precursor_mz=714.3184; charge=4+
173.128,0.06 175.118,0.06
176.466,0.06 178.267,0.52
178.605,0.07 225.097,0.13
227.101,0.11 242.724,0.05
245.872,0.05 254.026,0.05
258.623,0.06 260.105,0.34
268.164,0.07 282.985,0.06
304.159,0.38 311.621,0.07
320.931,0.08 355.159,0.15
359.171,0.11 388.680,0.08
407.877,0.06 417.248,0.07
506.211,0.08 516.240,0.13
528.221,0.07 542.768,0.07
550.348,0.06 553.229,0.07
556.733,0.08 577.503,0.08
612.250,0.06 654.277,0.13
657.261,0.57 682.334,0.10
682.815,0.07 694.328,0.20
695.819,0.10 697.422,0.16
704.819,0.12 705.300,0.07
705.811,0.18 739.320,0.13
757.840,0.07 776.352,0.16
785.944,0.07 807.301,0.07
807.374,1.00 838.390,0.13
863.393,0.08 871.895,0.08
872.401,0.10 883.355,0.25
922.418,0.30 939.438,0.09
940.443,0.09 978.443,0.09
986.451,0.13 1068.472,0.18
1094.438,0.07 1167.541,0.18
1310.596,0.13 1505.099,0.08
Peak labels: 175.12 [y1 +R] | 304.16 [y2 +E] | 516.24 [y4 +PD] | 258.62 [y4++] | 776.35 [y6 +PY] | 388.68 [y6++] | 694.33 [y11++] | 807.37 [y13++ +PE] | 871.90 [y14++ +E] | 922.42 [y15++ +T] | 986.45 [y16++ +Q] | 225.10 [b2 +SH] | 528.22 [b5 +ATM] | 657.26 [b6 +E] | 883.36 [b8 +PE] | 506.21 [b9++ +Q] | 556.73 [b10++ +T] | 863.39 [y14-NH3++] | 1094.44 [b10-H2O] | 612.25 [b11-H2O++] | 227.10 [internal EP] | 355.16 [internal PEQ] | 872.40 [y14++ iso1]
Match: SHATMEPEQTEPEQREPTPYPDER, probability 0.99
PTMs: none
Formula: C119H180N34O46S
Calculated mass: 2853.2512 Da
Mass error: -2.3 ppm
Share of listed intensity explained: 51%
Backbone bonds with an ion: 12 of 23
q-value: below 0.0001
From protein: Microtubule associated protein 1A (MAP1A, A0A096NSP2)
Observed mass: 2853.244 Da

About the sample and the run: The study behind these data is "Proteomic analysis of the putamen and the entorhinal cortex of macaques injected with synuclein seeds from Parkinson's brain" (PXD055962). Experimental condition: organism: Papio (baboon). Proteolysis: trypsin. The fragmentation method was HCD, and the measurements were made on Orbitrap Fusion Lumos.